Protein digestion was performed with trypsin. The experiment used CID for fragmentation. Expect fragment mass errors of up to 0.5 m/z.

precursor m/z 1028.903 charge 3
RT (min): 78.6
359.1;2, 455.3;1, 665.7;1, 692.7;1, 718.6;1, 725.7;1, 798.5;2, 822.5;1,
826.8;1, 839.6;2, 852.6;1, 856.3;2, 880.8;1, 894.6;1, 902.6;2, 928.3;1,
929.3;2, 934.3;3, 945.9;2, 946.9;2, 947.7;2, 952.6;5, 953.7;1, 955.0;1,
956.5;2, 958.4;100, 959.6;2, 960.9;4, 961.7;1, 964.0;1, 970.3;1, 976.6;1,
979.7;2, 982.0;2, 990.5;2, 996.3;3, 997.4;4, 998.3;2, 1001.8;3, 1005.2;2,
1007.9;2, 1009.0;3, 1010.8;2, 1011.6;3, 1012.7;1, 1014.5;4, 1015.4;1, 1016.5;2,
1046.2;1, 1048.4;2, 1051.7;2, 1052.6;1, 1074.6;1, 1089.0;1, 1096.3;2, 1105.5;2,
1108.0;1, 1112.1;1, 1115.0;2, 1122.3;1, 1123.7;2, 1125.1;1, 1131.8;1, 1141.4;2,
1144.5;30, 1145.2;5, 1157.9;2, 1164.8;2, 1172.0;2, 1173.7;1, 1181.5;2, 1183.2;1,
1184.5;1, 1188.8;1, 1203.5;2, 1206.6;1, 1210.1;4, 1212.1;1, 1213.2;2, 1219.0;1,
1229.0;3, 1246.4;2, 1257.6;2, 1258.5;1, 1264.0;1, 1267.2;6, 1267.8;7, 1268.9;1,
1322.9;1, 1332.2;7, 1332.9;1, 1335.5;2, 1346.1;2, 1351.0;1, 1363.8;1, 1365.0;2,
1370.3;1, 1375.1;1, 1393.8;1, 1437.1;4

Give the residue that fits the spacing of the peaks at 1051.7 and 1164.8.
With a residue mass of 113.1, leucine or isoleucine (L/I) matches the gap of 113.1.

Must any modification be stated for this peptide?
Nope.

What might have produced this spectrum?
1. VLPIEDMPYLPNGRPLDIVLNPLGVPSR - very strong

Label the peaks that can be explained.
y(9) (952.6), y(9)+i (953.7), y(26)^3 (958.4), b(17)^2 (960.9), y(19)^2 (1014.5), y(10) (1051.7), y(10)+i (1052.6), b(20)^2 (1123.7), y(21)^2 (1144.5), y(11) (1164.8), y(23)^2 (1267.2), y(26)^2 (1437.1)

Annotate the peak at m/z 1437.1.
m/z 1437.1: y(26)^2, the last 26 residues (PIEDMPYLPNGRPLDIVLNPLGVPSR), charge 2+.

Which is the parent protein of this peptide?
DNA-directed RNA polymerase subunit beta (rpoB, A0A1M5ZRY5, Butyrivibrio fibrisolvens), residues 960 to 987.

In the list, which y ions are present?
y9, y10, y11, y19, y21, y23 and y26.